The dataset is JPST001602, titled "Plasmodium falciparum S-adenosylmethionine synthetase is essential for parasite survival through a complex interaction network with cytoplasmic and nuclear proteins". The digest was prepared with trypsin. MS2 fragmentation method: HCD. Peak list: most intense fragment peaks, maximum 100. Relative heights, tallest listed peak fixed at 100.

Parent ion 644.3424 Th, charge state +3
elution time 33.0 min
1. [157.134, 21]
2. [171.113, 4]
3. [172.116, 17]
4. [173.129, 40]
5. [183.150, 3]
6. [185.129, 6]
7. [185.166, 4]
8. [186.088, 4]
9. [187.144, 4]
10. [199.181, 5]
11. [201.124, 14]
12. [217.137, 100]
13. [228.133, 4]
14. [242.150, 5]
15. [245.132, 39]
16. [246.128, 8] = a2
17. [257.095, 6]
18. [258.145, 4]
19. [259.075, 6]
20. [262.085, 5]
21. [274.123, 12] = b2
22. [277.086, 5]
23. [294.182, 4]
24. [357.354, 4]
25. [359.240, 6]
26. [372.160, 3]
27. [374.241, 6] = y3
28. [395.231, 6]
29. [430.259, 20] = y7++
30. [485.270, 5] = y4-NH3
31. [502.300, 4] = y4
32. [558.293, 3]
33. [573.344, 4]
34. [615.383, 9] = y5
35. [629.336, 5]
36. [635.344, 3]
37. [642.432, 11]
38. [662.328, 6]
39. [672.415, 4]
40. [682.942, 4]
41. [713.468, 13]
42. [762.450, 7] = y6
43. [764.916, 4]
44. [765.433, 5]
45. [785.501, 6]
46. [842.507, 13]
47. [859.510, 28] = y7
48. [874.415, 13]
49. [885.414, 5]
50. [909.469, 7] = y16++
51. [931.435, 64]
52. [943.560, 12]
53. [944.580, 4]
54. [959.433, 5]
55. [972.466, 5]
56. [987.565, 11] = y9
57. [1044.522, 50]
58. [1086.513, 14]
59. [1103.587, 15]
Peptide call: LC(+57.02)ENADKLGAPFLQNLK
Probability: 99%
Formula: C85H139N23O26S
Calculated monoisotopic mass: 1929.9982 Da
Precursor mass error: +3.7 ppm
Cleavages seen: 8 of 16
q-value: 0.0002
Residues whose order the peaks leave open: E3-L8, G9-A10, N15-K17
Another precursor seems to contribute: AIC(+57.02)TEAGLLALR, charge 2, m/z 644.36; its peaks: b2 at 185.129, y3 at 359.240, y6 at 642.432, y7 at 713.468, y8 at 842.507, y9 at 943.560, y10 at 1103.587